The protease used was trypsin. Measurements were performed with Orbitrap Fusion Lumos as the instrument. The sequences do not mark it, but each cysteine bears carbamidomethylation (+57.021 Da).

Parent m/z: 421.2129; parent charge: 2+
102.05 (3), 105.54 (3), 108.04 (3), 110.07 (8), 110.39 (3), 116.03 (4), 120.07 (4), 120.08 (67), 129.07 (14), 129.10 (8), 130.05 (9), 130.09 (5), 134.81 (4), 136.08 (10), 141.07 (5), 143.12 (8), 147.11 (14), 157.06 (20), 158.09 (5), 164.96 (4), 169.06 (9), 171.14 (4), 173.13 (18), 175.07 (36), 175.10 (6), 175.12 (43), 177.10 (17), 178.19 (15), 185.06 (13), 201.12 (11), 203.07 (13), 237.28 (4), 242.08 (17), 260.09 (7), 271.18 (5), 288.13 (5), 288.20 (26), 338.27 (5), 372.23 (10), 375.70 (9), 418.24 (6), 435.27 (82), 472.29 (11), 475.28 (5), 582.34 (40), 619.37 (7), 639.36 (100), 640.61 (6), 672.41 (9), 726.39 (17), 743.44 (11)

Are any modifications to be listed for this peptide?
Modifications to report: none.

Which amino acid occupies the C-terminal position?
R, that is, arginine.

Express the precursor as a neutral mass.
(m/z − 1.00728) × 2 = 840.411 Da.

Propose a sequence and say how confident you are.
DSGFFLR (almost certain)

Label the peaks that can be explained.
120.08 F immonium; 158.09 y1-17; 175.07 a2; 175.12 y1; 185.06 b2-18; 203.07 b2; 242.08 b3-18; 260.09 b3; 271.18 y2-17; 288.20 y2; 418.24 y3-17; 435.27 y3; 582.34 y4; 639.36 y5; 726.39 y6

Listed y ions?
y1, y2, y3, y4, y5 and y6.